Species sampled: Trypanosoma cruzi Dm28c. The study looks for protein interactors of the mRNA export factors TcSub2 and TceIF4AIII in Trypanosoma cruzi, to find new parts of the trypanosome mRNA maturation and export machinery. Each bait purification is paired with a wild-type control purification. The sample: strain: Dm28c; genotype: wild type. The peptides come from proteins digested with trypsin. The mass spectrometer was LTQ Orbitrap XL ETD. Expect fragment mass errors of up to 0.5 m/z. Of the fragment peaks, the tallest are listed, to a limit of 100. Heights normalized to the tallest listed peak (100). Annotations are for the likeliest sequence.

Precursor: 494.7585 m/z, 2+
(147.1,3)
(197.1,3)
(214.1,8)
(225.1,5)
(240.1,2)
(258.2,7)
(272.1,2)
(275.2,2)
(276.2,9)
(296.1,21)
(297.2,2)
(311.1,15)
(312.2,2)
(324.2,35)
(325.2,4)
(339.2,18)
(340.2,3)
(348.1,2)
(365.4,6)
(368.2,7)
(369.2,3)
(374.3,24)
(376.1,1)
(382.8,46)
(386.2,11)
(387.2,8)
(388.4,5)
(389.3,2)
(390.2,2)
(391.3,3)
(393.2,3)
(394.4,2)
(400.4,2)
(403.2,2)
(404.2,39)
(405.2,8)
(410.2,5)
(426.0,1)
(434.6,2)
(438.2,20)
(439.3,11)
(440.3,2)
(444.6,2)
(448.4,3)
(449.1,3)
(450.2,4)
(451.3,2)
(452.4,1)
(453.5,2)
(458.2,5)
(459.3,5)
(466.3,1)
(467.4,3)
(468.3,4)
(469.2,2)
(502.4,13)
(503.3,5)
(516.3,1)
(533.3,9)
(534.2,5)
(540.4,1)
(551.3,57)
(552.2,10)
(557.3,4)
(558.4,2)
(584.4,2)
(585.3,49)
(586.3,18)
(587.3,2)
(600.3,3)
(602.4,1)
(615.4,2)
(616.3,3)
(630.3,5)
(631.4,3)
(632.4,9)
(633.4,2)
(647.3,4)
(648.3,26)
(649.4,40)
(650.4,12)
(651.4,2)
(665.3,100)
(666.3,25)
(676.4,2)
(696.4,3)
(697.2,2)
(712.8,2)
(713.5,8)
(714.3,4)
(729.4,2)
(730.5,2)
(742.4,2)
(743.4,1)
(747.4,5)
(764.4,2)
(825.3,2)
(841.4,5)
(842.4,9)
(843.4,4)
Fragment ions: 147.1 y1 +K; 276.2 y2 +E; 404.2 y3 +Q; 551.3 y4 +F; 665.3 y5 +N; 764.4 y6 +V; 382.8 y6^2+; 225.1 b2 +[Gln->pyro-Glu]-QL; 324.2 b3 +V; 438.2 b4 +N; 585.3 b5 +F; 713.5 b6 +Q; 842.4 b7 +E; 258.2 y2-H2O; 386.2 y3-H2O; 533.3 y4-H2O; 647.3 y5-H2O; 648.3 y5-NH3; 747.4 y6-NH3; 696.4 b6-NH3; 825.3 b7-NH3; 197.1 a2; 296.1 a3; 410.2 a4; 557.3 a5; 405.2 y3 iso1; 552.2 y4 iso1; 586.3 b5 iso1; 666.3 y5 iso1; 714.3 b6 iso1; 843.4 b7 iso1
Best hit: [Gln->pyro-Glu]-QLVNFQEK
Probability correct: 0.99
Modified residues: cyclisation to pyroglutamate on the N-terminus | Calculated monoisotopic mass: 987.5025 Da | Source protein: C2 domain-containing protein (TCDM_11424, V5B4V3) | Protein positions: 703-710 | Species: Trypanosoma cruzi